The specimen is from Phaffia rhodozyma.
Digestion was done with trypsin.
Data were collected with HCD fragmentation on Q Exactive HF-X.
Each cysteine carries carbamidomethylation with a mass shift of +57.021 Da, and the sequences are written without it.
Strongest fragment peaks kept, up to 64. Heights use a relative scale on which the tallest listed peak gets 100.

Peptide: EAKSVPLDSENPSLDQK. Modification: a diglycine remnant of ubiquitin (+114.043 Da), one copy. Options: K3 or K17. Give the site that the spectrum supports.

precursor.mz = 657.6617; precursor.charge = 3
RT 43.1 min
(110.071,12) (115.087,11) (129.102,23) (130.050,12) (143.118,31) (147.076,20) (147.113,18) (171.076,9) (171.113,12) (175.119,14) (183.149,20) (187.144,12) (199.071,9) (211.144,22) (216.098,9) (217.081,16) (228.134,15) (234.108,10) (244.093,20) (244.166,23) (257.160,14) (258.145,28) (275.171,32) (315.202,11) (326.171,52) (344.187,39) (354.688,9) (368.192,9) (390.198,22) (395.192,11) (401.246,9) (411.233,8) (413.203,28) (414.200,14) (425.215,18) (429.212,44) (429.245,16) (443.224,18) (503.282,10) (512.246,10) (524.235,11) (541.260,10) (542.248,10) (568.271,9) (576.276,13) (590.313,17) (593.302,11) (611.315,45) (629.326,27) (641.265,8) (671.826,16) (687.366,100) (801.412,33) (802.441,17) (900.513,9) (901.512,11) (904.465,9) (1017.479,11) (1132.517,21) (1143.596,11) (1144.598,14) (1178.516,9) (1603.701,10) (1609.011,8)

The modification sits at K3, so the peptide is EAK[GG]SVPLDSENPSLDQK. On the basis of y2 at 275.171, y6++ at 344.187 and y6 at 687.366, the site that fits is K3, not K17.

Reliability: 99%
Fragment assignments:
y6 687.366
internal PLD 326.171
b5-H2O 611.315
y6++ 344.187
y7 801.412
y2 275.171
internal PLDS 413.203
y2-NH3 258.145
b5 629.326
y1-H2O 129.102
internal PL 211.144
y3 390.198
y10 1132.517
internal EN 244.093
internal PL-CO 183.149
b3-H2O 425.215
b3 443.224
y1 147.113
y5 590.313
y12++ 671.826
internal SE 217.081
internal K[GG]SV 429.245
y2-H2O 257.160
y9 1017.479
b4-H2O 512.246
internal PLDSE 542.248
y4 503.282
internal PSLDQ 541.260
b6-H2O++ 354.688
internal SE-H2O 199.071
internal EN-CO 216.098
b7-H2O++ 411.233
Likely co-fragmented peptide: AVGGEVGASSALAPK (2+, m/z 657.36): b2 171.113, b3 228.134, y2 244.166, y3 315.202, b5 414.200, y10 900.513, y13 1143.596